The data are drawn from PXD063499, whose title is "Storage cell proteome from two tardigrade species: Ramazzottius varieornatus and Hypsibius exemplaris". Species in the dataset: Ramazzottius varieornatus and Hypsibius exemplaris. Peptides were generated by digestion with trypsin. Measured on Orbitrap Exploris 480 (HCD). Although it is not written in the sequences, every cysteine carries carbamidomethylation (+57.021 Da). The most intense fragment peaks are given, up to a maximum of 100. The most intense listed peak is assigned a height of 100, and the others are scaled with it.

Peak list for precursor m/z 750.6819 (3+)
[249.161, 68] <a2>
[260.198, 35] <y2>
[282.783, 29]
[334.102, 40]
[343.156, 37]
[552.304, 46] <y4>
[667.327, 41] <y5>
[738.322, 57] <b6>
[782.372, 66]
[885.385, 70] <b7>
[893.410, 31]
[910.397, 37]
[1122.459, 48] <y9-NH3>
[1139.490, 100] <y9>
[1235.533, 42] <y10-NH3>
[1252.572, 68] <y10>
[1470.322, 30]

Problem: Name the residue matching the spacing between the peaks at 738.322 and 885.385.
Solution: The step is 147.063; phenylalanine (F) has residue mass 147.068 and matches it.

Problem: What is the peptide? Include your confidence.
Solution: LYQEGM[+15.9949]FLLDNQDDYELK
Posterior probability: 99%

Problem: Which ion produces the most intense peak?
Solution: m/z 1139.490 represents y9, namely the last 9 residues (DNQDDYELK), charge 1+.

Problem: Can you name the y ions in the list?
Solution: y2, y4, y5, y9 and y10.

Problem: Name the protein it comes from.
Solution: Chitin-binding type-2 domain-containing protein (RvY_15001-1, A0A1D1VTB1, Ramazzottius varieornatus), residues 137 to 154.

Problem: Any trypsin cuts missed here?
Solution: No site was missed.